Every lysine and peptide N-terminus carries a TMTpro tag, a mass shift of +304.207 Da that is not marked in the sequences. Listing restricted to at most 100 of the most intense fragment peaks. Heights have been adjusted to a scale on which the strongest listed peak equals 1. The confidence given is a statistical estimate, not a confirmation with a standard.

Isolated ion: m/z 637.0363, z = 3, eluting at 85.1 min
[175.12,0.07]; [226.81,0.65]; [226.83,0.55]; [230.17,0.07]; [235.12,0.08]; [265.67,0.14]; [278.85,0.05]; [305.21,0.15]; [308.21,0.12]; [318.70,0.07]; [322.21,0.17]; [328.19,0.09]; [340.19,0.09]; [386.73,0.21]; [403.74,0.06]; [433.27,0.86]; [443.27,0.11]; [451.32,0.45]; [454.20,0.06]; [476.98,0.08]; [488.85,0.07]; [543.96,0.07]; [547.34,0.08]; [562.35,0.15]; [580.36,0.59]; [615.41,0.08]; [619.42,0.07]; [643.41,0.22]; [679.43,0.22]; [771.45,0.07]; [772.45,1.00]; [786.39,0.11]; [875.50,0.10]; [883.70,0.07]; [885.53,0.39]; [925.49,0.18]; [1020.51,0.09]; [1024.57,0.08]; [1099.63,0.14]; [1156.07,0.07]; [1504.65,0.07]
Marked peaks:
- y1, 451.32
- y2, 580.36
- y3, 679.43
- y5, 925.49
- y6, 1024.57
- b1, 433.27
- b3, 643.41
- b4, 772.45
- b5, 885.53
- b7, 1099.63
- y2-H2O, 562.35
- a3, 615.41
- LVD internal, 328.19
- PLE internal, 340.19
- intact tag, 305.21
Candidate peptides:
1. QPLELVDMVEK - 0.99
PTMs: only the fixed ones | Precursor error: -0.9 ppm | Bond coverage: 9 of 10 | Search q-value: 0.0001 | Neutral mass: 1908.087 Da | Stretches of unproven order: P2-L3

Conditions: Digestion: trypsin. Run on Orbitrap Fusion Lumos.